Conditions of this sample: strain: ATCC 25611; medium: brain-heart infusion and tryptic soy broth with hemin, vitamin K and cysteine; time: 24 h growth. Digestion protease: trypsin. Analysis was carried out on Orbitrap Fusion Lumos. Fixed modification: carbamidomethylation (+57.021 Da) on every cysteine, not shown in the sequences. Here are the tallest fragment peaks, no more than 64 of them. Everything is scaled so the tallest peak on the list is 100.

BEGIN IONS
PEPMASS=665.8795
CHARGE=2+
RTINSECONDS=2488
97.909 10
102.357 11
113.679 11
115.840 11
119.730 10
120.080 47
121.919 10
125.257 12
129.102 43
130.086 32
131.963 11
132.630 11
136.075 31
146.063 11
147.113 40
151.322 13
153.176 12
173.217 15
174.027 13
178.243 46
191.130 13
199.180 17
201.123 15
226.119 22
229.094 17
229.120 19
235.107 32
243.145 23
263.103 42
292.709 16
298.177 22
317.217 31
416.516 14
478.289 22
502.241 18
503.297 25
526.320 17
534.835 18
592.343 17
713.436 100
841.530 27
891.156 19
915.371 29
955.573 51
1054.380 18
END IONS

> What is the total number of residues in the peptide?
Length: 11 residues.

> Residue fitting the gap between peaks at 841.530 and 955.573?
The separation is 114.043, consistent with asparagine (N) at residue mass 114.043.

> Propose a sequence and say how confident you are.
FDLNKPIWGIK
Est. probability: 0.99

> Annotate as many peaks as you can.
120.08 = immonium F | 129.10 = y(1)-H2O+ | 130.09 = y(1)-NH3+ | 147.11 = y(1)+ | 201.12 = internal-DL-CO | 229.12 = internal-DL | 235.11 = a(2)+ | 243.15 = internal-NK | 263.10 = b(2)+ | 317.22 = y(3)+ | 478.29 = y(8)++ | 503.30 = y(4)+ | 526.32 = y(9)-NH3++ | 534.84 = y(9)++ | 592.34 = y(10)++ | 713.44 = y(6)+ | 841.53 = y(7)+ | 955.57 = y(8)+